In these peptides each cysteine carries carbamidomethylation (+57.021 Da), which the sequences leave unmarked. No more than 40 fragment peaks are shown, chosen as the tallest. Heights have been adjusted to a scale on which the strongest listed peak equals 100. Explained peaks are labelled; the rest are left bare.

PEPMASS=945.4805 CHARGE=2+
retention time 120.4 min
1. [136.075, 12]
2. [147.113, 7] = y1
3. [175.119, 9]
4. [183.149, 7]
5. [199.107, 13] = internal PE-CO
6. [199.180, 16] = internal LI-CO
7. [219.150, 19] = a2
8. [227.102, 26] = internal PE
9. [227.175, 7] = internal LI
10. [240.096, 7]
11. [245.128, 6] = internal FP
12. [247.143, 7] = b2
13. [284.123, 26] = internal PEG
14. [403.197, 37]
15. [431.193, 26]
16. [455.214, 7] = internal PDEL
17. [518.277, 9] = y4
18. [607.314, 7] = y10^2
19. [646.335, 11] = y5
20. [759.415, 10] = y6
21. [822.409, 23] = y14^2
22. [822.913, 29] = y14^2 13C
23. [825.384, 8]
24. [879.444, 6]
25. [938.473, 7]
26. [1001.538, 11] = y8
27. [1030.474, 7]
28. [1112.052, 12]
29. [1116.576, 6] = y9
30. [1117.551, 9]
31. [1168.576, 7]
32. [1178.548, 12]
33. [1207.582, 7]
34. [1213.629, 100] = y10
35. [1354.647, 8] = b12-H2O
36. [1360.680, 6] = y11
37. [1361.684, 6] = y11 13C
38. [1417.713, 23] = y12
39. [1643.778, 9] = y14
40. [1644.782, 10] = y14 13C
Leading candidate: VFPEGFPDELIQELEK [near certain, 99%]
PTMs: none; Formula: C88H132N18O28; Calculated monoisotopic mass: 1888.9458 Da; Mass error: +0.3 ppm; Bond coverage: 10 of 15

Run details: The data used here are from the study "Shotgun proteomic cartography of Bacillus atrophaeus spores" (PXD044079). Source organism: Bacillus atrophaeus ATCC 9372. The sample: strain: ATCC 9372; material: spores; extract: SDS-PAGE single band, trypsin digest. The digest was prepared with trypsin. The experiment used Q Exactive HF as its mass spectrometer.